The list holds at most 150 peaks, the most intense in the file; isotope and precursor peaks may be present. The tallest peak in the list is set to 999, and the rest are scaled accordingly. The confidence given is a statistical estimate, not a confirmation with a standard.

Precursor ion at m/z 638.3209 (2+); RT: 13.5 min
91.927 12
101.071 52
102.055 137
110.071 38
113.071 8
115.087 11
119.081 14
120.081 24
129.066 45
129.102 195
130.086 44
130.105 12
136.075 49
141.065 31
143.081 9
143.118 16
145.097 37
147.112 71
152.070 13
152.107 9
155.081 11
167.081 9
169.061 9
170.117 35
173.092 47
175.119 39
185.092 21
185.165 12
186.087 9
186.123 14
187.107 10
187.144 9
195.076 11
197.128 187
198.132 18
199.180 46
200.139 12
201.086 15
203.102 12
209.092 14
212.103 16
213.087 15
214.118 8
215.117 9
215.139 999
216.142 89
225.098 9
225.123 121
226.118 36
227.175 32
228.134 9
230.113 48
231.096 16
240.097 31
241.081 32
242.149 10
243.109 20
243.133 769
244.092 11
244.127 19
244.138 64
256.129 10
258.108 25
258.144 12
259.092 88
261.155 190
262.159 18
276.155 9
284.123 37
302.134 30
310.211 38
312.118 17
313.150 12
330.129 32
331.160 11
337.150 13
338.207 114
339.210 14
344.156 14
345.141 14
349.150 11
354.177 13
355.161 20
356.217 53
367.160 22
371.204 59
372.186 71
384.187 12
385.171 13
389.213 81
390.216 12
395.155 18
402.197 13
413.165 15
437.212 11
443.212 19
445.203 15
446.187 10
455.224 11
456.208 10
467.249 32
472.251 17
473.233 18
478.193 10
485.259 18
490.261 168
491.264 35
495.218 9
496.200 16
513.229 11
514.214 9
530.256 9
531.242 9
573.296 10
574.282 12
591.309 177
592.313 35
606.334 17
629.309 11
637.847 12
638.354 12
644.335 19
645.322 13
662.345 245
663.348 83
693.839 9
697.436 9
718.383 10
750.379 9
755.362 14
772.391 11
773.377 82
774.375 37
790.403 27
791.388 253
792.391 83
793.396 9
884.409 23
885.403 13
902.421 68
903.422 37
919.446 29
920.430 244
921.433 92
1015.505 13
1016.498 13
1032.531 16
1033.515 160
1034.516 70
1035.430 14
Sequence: ELLEQ[Deamidated]ATTQNK
Estimated confidence: very strong
Modifications: deamidation on Q5; Molecular formula: C53H90N14O22; Share of listed intensity explained: 80%; Bond coverage: 9 of 10; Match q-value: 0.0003; From protein: Phosphoglycerate kinase (pgk, B5Y8I0); Order not fixed by the main ion series: E1-L2
Peak labels: 147.112: y1 +K | 261.155: y2 +N | 389.213: y3 +Q | 490.261: y4 +T | 591.309: y5 +T | 662.345: y6 +A | 791.388: y7 +Q[Deamidated] | 920.430: y8 +E | 1033.515: y9 +L | 243.133: b2 +EL | 356.217: b3 +L | 485.259: b4 +E | 129.102: y1-18 | 130.086: y1-17 | 244.127: y2-17 | 371.204: y3-18 | 372.186: y3-17 | 472.251: y4-18 | 473.233: y4-17 | 573.296: y5-18 | 574.282: y5-17 | 644.335: y6-18 | 645.322: y6-17 | 773.377: y7-18 | 902.421: y8-18 | 225.123: b2-18 | 338.207: b3-18 | 467.249: b4-18 | 102.055: a1 | 215.139: a2 | 145.097: int AT-28 | 155.081: int AT-18 | 173.092: int AT | 185.092: int TT-18 | 199.180: int LL-28 | 201.086: int Q[Deamidated]A | 203.102: int TT | 212.103: int TQ-18 | 227.175: int LL | 230.113: int TQ | 231.096: int EQ[Deamidated]-28 | 241.081: int EQ[Deamidated]-18 | 243.109: int QN | 259.092: int EQ[Deamidated] | 284.123: int Q[Deamidated]AT-18 | 302.134: int Q[Deamidated]AT | 312.118: int EQ[Deamidated]A-18 | 313.150: int TTQ-18 | 330.129: int EQ[Deamidated]A | 331.160: int TTQ | 344.156: int TQN | 402.197: int ATTQ | 443.212: int LEQ[Deamidated]A | 445.203: int TTQN | 101.071: imm Q | 130.105: y1-18 M+1 | 216.142: a2 M+1 | 244.138: b2 M+1 | 262.159: y2 M+1 | 339.210: b3-18 M+1 | 390.216: y3 M+1 | 491.264: y4 M+1 | 592.313: y5 M+1 | 663.348: y6 M+1 | 774.375: y7-18 M+1 | 792.391: y7 M+1 | 793.396: y7 M+2 | 903.422: y8-18 M+1 | 921.433: y8 M+1 | 1034.516: y9 M+1

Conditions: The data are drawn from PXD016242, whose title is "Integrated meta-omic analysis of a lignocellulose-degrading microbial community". Sample details: organism: SEM1b microbial consortium (Ruminiclostridium thermocellum, Coprothermobacter proteolyticus, Methanothermobacter thermautotrophicus and others); material: cells from culture; medium: spruce cellulose medium; time: 18 h. The protease used was trypsin. Precursors were fragmented using HCD; instrument: Q Exactive.